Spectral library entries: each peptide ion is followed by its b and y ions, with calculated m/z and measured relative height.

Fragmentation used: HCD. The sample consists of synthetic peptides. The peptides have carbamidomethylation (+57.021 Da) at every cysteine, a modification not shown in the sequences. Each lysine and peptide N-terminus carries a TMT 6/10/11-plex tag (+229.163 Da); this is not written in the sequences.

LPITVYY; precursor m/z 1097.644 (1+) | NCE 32
	916.57 = 17.00 = b6
	755.40 = 16.00 = y6
	753.51 = 32.01 = b5
	654.44 = 60.99 = b4
	553.39 = 37.99 = b3
	440.31 = 14.00 = b2
	345.14 = 11.00 = y2
	343.25 = 100.00 = b1

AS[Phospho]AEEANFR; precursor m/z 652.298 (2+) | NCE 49
	836.39 = 5.00 = y7
	797.33 = 2.00 = b5
	765.35 = 3.00 = y6
	668.29 = 4.00 = b4
	636.31 = 16.00 = y5
	539.24 = 2.00 = b3
	507.27 = 35.01 = y4
	468.21 = 3.00 = b2
	436.23 = 8.00 = y3
	322.19 = 23.00 = y2
	301.21 = 45.00 = b1
	175.12 = 100.00 = y1

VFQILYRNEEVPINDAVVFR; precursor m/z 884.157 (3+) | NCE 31
	1161.62 = 25.00 = y19(2+)
	1030.57 = 100.00 = y9
	810.95 = 50.00 = b11(2+)
	761.42 = 50.00 = b10(2+)
	591.36 = 50.00 = y5

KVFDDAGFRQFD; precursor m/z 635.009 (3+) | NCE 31
	1070.45 = 5.00 = y9
	955.43 = 25.00 = y8
	840.40 = 39.99 = y7
	769.36 = 5.00 = y6
	669.88 = 14.00 = b8(2+)
	596.34 = 25.00 = b7(2+)
	567.83 = 14.00 = b6(2+)
	532.31 = 100.00 = b5(2+)
	474.80 = 74.02 = b4(2+)
	417.29 = 18.99 = b3(2+)
	343.75 = 18.01 = b2(2+)
	294.22 = 18.99 = b1(2+)
	281.11 = 12.00 = y2
	134.04 = 8.00 = y1

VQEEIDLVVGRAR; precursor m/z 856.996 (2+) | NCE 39
	1384.75 = 4.00 = y12
	1256.70 = 3.00 = y11
	1254.71 = 7.00 = b9
	1155.65 = 13.00 = b8
	1127.65 = 7.00 = y10
	1056.58 = 18.99 = b7
	943.49 = 83.98 = b6
	828.47 = 18.99 = b5
	770.50 = 62.01 = y7
	769.94 = 8.00 = b12(2+)
	734.42 = 15.00 = b11(2+)
	715.38 = 47.00 = b4
	692.88 = 4.00 = y12(2+)
	657.42 = 7.00 = y6
	586.34 = 38.99 = b3
	558.35 = 24.00 = y5
	459.28 = 11.00 = y4
	457.30 = 50.00 = b2
	402.26 = 11.00 = y3
	385.75 = 4.00 = y7(2+)
	329.24 = 100.00 = b1
	246.16 = 23.00 = y2
	175.12 = 45.00 = y1

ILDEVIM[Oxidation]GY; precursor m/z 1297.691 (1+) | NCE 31
	1116.62 = 4.00 = b8
	1059.60 = 9.00 = b7
	912.56 = 64.99 = b6
	799.48 = 100.00 = b5
	700.41 = 83.01 = b4
	571.37 = 52.00 = b3
	499.22 = 1.00 = y4
	456.34 = 14.00 = b2
	386.14 = 3.00 = y3
	343.25 = 18.99 = b1

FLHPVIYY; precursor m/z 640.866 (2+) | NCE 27
	936.59 = 6.00 = b6
	823.50 = 12.00 = b5
	654.35 = 8.00 = y5
	627.38 = 37.99 = b3
	550.33 = 26.00 = b7(2+)
	490.32 = 5.00 = b2
	468.80 = 100.00 = b6(2+)
	458.23 = 3.00 = y3
	412.26 = 75.00 = b5(2+)
	362.72 = 7.00 = b4(2+)
	345.14 = 8.00 = y2

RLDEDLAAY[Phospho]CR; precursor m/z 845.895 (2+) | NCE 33
	1516.67 = 5.00 = b10
	1356.64 = 3.00 = b9
	1305.52 = 10.00 = y10
	1192.43 = 7.00 = y9
	1113.61 = 7.00 = b8
	1077.41 = 27.00 = y8
	1042.57 = 8.00 = b7
	971.54 = 9.00 = b6
	948.36 = 14.00 = y7
	858.45 = 93.02 = b5
	833.34 = 100.00 = y6
	743.42 = 15.00 = b4
	720.25 = 17.00 = y5
	678.82 = 6.00 = b9(2+)
	649.22 = 14.00 = y4
	614.38 = 75.00 = b3
	578.18 = 10.00 = y3
	557.31 = 7.00 = b8(2+)
	521.79 = 5.00 = b7(2+)
	499.36 = 7.00 = b2
	486.27 = 2.00 = b6(2+)
	429.73 = 4.00 = b5(2+)
	386.27 = 28.00 = b1
	335.15 = 8.00 = y2
	175.12 = 30.00 = y1